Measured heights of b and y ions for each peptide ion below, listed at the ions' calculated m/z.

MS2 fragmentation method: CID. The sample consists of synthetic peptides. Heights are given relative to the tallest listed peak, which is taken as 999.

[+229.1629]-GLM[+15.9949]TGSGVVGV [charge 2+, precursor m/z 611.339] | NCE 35
274.176 333 y3
517.298 48 y6
547.311 143 b3
648.359 48 b4
675.367 48 y8
792.412 95 b6
849.434 95 b7
948.502 999 b8
1047.571 95 b9

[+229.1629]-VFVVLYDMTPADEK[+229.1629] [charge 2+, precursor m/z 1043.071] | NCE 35
329.239 100 b1
376.276 120 y1
476.307 300 b2
505.318 380 y2
575.375 500 b3
620.345 60 y3
674.444 629 b4
691.382 40 y4
706.352 20 y10++
755.887 10 y11++
787.528 629 b5
788.435 999 y5
805.421 10 y12++
889.483 270 y6
950.591 300 b6
1020.523 619 y7
1065.618 539 b7
1135.550 400 y8
1196.659 200 b8
1297.706 450 b9
1298.614 699 y9
1394.759 10 b10
1411.698 420 y10
1465.796 20 b11
1510.766 250 y11
1580.823 120 b12
1609.834 80 y12
1709.866 40 b13
1756.903 130 y13

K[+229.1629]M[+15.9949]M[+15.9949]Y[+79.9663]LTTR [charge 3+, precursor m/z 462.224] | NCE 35
175.119 10 y1
276.167 20 y2
326.672 70 b3++
377.214 90 y3
440.685 999 y6++
448.186 160 b4++
490.298 100 y4
504.728 20 b5++
505.301 160 b2
514.203 40 y7++
555.252 20 b6++
733.328 70 y5
880.363 50 y6

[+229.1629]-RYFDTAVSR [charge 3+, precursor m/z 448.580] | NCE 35
175.119 70 y1
193.639 40 b1++
262.151 40 y2
275.171 30 b2++
348.705 30 b3++
361.219 130 y3
386.271 30 b1
398.203 20 y7++
406.219 999 b4++
432.257 170 y4
456.742 40 b5++
492.261 90 b6++
533.304 569 y5
541.795 80 b7++
549.335 10 b2
585.311 230 b8++
648.331 40 y6
795.400 30 y7

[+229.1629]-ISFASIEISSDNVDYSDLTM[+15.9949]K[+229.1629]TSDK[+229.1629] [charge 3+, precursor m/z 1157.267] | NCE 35
376.276 315 y1
577.355 105 b3
578.335 105 y3
648.392 105 b4
679.382 53 y4
699.407 210 y8++
735.424 105 b5
848.508 210 b6
881.969 421 y11++
939.482 105 y12++
977.551 210 b7
1036.640 158 y5
1046.038 473 y14++
1090.635 263 b8
1103.551 999 y15++
1177.667 158 b9
1190.583 263 y17++
1247.125 315 y18++
1284.723 105 y7
1311.646 105 y19++
1368.188 105 y20++
1379.726 368 b11
1396.209 53 b21++
1411.704 158 y21++
1446.733 53 b22++
1447.223 158 y22++
1493.769 105 b12
1520.757 105 y23++
1547.763 683 b24++
1564.273 368 y24++
1592.837 105 b13
1707.864 263 b14
1877.957 53 y12

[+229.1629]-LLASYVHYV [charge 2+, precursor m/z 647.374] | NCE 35
281.150 30 y2
343.254 40 b1
418.208 100 y3
419.708 20 y7++
456.338 20 b2
476.250 10 y8++
507.303 999 b7++
517.277 20 y4
527.375 20 b3
588.834 849 b8++
777.471 110 b5
838.409 10 y7
876.539 529 b6
951.493 20 y8
1013.598 50 b7

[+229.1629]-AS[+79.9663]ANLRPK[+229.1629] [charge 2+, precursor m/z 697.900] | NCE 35
301.207 100 b1
371.760 90 y4++
376.276 490 y1
428.782 70 y5++
461.739 70 b6++
464.301 140 y6++
468.206 180 b2
473.328 999 y2
510.265 360 b7++
539.243 110 b3
547.800 140 y7++
629.430 260 y3
653.286 689 b4
742.514 150 y4
766.370 150 b5
856.557 160 y5
922.471 509 b6
927.594 480 y6
1019.524 80 b7
1094.592 30 y7

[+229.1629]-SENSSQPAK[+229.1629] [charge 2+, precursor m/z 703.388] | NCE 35
317.202 70 b1
376.276 300 y1
446.245 210 b2
447.313 100 y2
544.366 999 y3
545.291 210 y8++
560.288 140 b3
647.320 130 b4
672.424 180 y4
734.352 150 b5
759.456 90 y5
846.488 190 y6
862.410 809 b6
959.463 50 b7
960.531 190 y7
1030.500 180 b8
1089.574 40 y8

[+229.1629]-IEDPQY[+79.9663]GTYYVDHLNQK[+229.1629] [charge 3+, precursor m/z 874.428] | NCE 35
343.254 40 b1
376.276 150 y1
434.764 140 y5++
472.297 120 b2
492.277 70 y6++
504.334 90 y2
541.811 40 y7++
587.324 979 b3
618.377 380 y3
623.343 90 y8++
684.377 20 b4
704.875 60 y9++
731.461 240 y4
755.399 30 y10++
783.909 20 y11++
812.435 110 b5
868.520 60 y5
905.424 50 y12++
945.911 170 b13++
969.453 250 y13++
983.547 180 y6
1002.453 160 b14++
1017.980 999 y14++
1055.465 50 b6
1059.475 80 b15++
1075.493 90 y15++
1082.616 100 y7
1112.486 20 b7
1123.504 80 b16++
1140.015 20 y16++
1213.534 30 b8
1245.679 50 y8
1376.597 20 b9
1539.661 20 b10
1638.729 20 b11
1753.756 40 b12

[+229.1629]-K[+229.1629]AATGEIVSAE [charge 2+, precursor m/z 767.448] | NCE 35
444.289 20 b5++
508.811 450 b6++
565.353 470 b7++
587.428 30 b1
614.887 999 b8++
658.465 599 b2
693.922 200 b10++
704.346 20 y7
729.502 30 b3
830.550 20 b4
887.571 10 b5
1016.614 60 b6
1129.698 80 b7
1228.767 50 b8

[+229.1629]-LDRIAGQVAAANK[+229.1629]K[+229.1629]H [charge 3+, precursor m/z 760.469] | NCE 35
435.800 41 y3++
458.281 143 b2
492.295 61 b7++
492.821 82 y4++
513.335 82 y2
528.340 102 y5++
541.830 82 b8++
563.858 61 y6++
577.348 143 b9++
599.377 41 y7++
612.867 122 b10++
614.382 61 b3
648.911 102 y8++
705.407 61 b12++
712.941 20 y9++
727.466 20 b4
741.451 41 y10++
776.970 41 y11++
798.503 20 b5
833.512 184 y12++
870.593 61 y3
884.036 184 b13++
911.562 265 y13++
969.076 41 y14++
983.584 163 b7
984.635 245 y4
1055.673 82 y5
1062.665 999 b14++
1082.652 20 b8
1126.710 41 y6
1153.689 41 b9
1197.747 41 y7
1224.726 41 b10
1295.763 20 b11
1296.815 20 y8